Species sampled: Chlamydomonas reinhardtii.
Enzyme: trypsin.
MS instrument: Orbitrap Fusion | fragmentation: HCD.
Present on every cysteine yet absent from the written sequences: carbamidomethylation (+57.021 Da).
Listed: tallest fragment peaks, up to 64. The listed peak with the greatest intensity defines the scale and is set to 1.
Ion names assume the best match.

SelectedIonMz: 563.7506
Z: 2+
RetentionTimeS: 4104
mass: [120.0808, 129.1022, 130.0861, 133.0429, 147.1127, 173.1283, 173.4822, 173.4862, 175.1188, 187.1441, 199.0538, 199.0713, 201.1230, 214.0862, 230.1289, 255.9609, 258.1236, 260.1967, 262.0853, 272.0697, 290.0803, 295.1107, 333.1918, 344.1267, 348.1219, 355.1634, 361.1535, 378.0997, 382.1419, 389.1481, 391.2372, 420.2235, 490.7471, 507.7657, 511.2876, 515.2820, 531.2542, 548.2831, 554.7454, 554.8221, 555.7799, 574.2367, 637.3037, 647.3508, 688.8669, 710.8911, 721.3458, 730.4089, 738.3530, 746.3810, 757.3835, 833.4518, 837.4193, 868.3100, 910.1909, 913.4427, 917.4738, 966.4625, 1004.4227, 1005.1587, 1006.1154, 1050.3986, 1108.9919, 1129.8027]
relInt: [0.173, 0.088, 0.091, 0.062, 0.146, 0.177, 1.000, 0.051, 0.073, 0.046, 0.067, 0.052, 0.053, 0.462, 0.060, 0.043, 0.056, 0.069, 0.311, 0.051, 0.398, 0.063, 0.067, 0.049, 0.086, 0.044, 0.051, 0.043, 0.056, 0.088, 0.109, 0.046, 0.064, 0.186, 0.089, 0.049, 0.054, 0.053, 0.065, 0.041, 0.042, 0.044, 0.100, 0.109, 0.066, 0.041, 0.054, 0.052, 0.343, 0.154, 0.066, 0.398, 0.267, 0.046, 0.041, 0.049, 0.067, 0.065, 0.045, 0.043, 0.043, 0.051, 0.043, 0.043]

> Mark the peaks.
147.1127: y1 +K
260.1967: y2 +I
391.2372: y3 +M
637.3037: y5 +MD
738.3530: y6 +T
837.4193: y7 +V
966.4625: y8 +E
290.0803: b2 +CE
389.1481: b3 +V
129.1022: y1-H2O
130.0861: y1-NH3
272.0697: b2-H2O
133.0429: a1
262.0853: a2
361.1535: a3
554.7454: parent-H2O++
348.1219: internal-TMD

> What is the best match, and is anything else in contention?
CEVTMDMIK
Posterior probability: 99%

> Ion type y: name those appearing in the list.
y1, y2, y3, y5, y6, y7 and y8.

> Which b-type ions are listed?
b2 and b3.